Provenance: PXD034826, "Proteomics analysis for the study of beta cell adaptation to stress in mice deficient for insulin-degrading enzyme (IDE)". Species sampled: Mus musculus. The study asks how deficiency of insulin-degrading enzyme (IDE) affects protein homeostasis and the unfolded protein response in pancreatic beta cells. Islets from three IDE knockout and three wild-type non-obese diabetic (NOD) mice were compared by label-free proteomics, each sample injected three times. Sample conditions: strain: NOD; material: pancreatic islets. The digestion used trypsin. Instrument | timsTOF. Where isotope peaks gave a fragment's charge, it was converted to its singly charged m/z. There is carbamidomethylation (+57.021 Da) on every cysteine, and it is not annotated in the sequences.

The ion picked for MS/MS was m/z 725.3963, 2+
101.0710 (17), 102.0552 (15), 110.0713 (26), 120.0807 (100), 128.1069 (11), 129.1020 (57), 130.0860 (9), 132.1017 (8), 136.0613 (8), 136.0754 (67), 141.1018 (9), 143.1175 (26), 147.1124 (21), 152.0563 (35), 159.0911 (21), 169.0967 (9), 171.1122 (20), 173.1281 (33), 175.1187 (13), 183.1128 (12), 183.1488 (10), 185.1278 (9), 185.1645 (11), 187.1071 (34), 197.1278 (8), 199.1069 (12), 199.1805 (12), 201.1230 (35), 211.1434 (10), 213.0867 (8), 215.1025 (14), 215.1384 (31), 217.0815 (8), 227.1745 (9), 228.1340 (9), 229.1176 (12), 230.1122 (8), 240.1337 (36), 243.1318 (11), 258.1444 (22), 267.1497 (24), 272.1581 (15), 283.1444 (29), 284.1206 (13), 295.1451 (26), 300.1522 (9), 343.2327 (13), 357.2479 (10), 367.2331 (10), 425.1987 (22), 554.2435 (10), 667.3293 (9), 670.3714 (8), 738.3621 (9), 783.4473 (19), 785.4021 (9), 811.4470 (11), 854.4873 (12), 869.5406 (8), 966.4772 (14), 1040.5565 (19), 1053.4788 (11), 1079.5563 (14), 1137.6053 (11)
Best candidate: LSGLLDLALEKDY (confidence 0.99)
Molecular formula: C66H108N14O22; Mass error: +1.2 ppm; Intensity explained: 28%; Backbone bonds with an ion: 8 of 12; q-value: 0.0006; Measured neutral mass: 1448.778 Da; Residues whose order the peaks leave open: L1-S2, D6-L7, K11-Y13
Explained peaks: Imm-E at 102.0552 | Imm-Y at 136.0754 | a_2+ at 173.1281 | b_2-H2O+ at 183.1128 | b_2+ at 201.1230 | b_3-H2O+ at 240.1337 | b_3+ at 258.1444 | internal-DLA at 300.1522 | y_3+ at 425.1987 | y_4+ at 554.2435 | y_5+ at 667.3293 | y_6+ at 738.3621 | b_8+ at 783.4473 | y_8+ at 966.4772 | y_9+ at 1079.5563